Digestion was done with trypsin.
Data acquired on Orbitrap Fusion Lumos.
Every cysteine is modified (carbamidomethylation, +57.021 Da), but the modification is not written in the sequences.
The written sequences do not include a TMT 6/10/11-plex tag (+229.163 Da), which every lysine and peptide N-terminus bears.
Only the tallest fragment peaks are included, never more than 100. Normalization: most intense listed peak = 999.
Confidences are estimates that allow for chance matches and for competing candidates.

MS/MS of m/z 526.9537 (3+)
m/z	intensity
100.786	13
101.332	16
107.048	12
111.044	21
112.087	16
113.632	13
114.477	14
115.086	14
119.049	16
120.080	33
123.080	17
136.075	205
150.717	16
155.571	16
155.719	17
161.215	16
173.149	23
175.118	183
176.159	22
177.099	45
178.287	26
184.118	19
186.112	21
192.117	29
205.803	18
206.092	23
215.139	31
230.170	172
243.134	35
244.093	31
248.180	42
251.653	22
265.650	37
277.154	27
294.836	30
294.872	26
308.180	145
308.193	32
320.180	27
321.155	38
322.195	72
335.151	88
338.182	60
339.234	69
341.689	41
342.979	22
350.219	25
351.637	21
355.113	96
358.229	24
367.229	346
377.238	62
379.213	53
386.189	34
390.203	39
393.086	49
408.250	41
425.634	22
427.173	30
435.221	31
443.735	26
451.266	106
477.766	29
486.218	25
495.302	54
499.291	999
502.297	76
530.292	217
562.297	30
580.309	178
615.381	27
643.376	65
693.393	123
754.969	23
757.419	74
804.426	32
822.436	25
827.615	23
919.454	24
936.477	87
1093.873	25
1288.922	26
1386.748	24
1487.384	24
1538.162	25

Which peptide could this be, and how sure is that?
HYLNELELYR
Reliability: firm

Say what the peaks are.
R-NH3 immonium at 112.087 | Y immonium at 136.075 | y1 at 175.118 | b1++ at 184.118 | internal EL-CO at 215.139 | whole tag at 230.170 | internal EL at 243.134 | internal NE at 244.093 | b2++ at 265.650 | internal YL at 277.154 | y2-NH3 at 321.155 | b3++ at 322.195 | y2 at 338.182 | a1 at 339.234 | b1 at 367.229 | b4++ at 379.213 | b5-NH3++ at 435.221 | b5++ at 443.735 | y3 at 451.266 | internal NELE at 486.218 | a2 at 502.297 | b2 at 530.292 | y4-H2O at 562.297 | y4 at 580.309 | a3 at 615.381 | b3 at 643.376 | y5 at 693.393 | b4 at 757.419 | y6-H2O at 804.426 | y6 at 822.436 | y7-NH3 at 919.454 | y7 at 936.477

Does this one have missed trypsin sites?
No.

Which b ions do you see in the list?
b1, b2, b3, b4 and b5.